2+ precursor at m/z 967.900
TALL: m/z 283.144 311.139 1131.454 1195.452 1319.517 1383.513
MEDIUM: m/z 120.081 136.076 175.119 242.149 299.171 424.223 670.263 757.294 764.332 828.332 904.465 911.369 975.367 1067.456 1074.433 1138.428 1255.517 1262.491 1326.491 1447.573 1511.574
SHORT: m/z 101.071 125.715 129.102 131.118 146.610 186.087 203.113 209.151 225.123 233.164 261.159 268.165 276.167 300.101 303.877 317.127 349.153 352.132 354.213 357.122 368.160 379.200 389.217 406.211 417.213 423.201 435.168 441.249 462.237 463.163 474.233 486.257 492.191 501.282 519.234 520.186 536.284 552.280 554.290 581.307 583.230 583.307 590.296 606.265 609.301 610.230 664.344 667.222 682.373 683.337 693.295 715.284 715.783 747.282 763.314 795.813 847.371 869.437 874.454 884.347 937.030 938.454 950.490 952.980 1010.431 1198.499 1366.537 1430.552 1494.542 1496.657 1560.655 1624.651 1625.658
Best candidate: YFLQGMGYM[Oxidation]ASSC[Carbamidomethyl]M[Oxidation]TR (confident)
Calculated mass: 1933.7831 Da
Bond coverage: 14 of 15
Species: Homo sapiens
Residues whose order the peaks leave open: Y1-F2
Matched peaks: {"immonium Q": 101.071, "immonium F": 120.081, "immonium Y": 136.076, "y1": 175.119, "int(QG)": 186.087, "int(FL-CO)": 233.164, "int(LQ)": 242.149, "int(FL)": 261.159, "y2": 276.167, "a2": 283.144, "int(LQG)": 299.171, "b2": 311.139, "int(QGM)": 317.127, "int(MGY)": 352.132, "int(FLQ)": 389.217, "b3-H2O": 406.211, "y3": 423.201, "b3": 424.223, "y4-CH4SO": 519.234, "b4": 552.280, "a5": 581.307, "y4": 583.230, "y5-CH4SO": 606.265, "b5": 609.301, "y5": 670.263, "y6-CH4SO": 693.295, "y13-H2O++": 747.282, "y6": 757.294, "y7-CH4SO": 764.332, "y7": 828.332, "y8-CH4SO": 911.369, "y8": 975.367, "y9-CH4SO": 1074.433, "y10-CH4SO": 1131.454, "y9": 1138.428, "y10": 1195.452, "y11-CH4SO": 1262.491, "y12-CH4SO": 1319.517, "y11": 1326.491, "y12": 1383.513, "y13-CH4SO": 1447.573, "y13-NH3": 1494.542, "y13": 1511.574, "y14-CH4SO": 1560.655, "y14": 1624.651, "y14 isotope": 1625.658}

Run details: The sample originates from Homo sapiens. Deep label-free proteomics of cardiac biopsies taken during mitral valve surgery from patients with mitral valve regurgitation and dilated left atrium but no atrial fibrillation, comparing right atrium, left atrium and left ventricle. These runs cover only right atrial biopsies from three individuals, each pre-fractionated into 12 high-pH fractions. Enzymatic digestion was performed using trypsin. The instrument was Q Exactive, and the fragmentation method was HCD.